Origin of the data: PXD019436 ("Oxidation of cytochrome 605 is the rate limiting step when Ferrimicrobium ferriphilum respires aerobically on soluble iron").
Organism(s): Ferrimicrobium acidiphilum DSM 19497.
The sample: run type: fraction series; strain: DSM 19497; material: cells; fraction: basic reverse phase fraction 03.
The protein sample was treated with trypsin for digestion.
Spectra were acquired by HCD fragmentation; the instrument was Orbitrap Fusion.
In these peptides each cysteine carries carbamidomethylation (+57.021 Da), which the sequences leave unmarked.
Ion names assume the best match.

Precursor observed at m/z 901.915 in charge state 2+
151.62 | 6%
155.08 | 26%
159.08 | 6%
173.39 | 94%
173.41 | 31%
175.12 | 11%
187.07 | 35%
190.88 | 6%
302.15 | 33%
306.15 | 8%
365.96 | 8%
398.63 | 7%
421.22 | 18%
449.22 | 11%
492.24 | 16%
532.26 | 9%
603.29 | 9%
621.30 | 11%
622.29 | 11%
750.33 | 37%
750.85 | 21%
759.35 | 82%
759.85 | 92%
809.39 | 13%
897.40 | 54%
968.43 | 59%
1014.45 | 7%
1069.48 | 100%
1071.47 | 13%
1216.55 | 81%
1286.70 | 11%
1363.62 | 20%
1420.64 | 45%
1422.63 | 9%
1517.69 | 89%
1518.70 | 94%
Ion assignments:
y_1 175.12
y_3 492.24
y_5 750.33
y_6 897.40
y_7 968.43
y_8 1069.48
y_9 1216.55
y_10 1363.62
y_11 1420.64
y_12 1517.69
y_12 2+ 759.35
b_2 187.07
a_2 159.08
internal PG 155.08
internal PGF 302.15
internal PGFF 449.22
y_12 2+ iso1 759.85
y_12 iso1 1518.70
First choice: GEVPGFFTAFEEWMR (0.99)
Modified residues: none; Molecular formula: C85H115N19O23S; Calculated mass: 1801.8134 Da; Share of listed intensity explained: 75%; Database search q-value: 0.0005; Precursor neutral mass: 1801.815 Da